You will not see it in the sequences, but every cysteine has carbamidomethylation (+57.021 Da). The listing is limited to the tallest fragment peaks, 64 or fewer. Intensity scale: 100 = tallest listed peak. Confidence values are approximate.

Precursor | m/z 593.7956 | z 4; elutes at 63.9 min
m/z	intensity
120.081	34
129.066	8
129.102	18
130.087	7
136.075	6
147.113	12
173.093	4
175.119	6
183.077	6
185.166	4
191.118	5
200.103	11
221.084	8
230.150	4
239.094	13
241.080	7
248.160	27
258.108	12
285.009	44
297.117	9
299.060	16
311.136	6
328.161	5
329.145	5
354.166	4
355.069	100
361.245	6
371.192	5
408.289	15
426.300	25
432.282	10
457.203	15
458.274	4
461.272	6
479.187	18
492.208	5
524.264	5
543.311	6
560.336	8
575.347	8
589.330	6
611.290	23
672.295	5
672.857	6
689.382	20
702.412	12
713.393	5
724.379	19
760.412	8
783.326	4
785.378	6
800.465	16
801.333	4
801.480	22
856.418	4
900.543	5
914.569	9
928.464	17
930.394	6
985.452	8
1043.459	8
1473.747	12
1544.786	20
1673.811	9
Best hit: AQQELEEAEERADLAEQAITK - 0.99
Modified residues: none
Theoretical neutral mass: 2371.1503 Da
Precursor mass error: +1.3 ppm
Intensity explained: 29%
Backbone bonds with an ion: 14 of 20
From protein: Myosin heavy chain, muscle isoform X13 (LOC409843, A0A7M7IMM0)
Neutral mass: 2371.153 Da
Order not fixed by the main ion series: A1-Q2, L5-E6, E10-L14
Fragment ions:
120.081	34	?
129.066	8	?
129.102	18	y1-H2O
130.087	7	y1-NH3
136.075	6	?
147.113	12	y1
173.093	4	?
175.119	6	?
183.077	6	b2-NH3
185.166	4	?
191.118	5	?
200.103	11	b2
221.084	8	?
230.150	4	y2-H2O
239.094	13	?
241.080	7	?
248.160	27	y2
258.108	12	?
285.009	44	?
297.117	9	?
299.060	16	?
311.136	6	b3-NH3
328.161	5	b3
329.145	5	int. AEQ
354.166	4	?
355.069	100	?
361.245	6	y3
371.192	5	int. QEL
408.289	15	?
426.300	25	?
432.282	10	y4
457.203	15	b4
458.274	4	?
461.272	6	?
479.187	18	?
492.208	5	?
524.264	5	?
543.311	6	y5-NH3
560.336	8	y5
575.347	8	?
589.330	6	?
611.290	23	?
672.295	5	?
672.857	6	y12++
689.382	20	y6
702.412	12	?
713.393	5	?
724.379	19	?
760.412	8	y7
783.326	4	?
785.378	6	?
800.465	16	?
801.333	4	?
801.480	22	?
856.418	4	?
900.543	5	?
914.569	9	?
928.464	17	?
930.394	6	?
985.452	8	?
1043.459	8	?
1473.747	12	y13
1544.786	20	y14
1673.811	9	y15

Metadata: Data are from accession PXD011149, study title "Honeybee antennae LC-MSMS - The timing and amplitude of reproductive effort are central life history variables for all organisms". Organism: Apis mellifera. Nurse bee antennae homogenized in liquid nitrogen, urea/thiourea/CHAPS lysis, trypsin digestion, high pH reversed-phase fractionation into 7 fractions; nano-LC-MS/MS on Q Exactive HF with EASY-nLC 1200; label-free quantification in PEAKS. Cleaved with trypsin.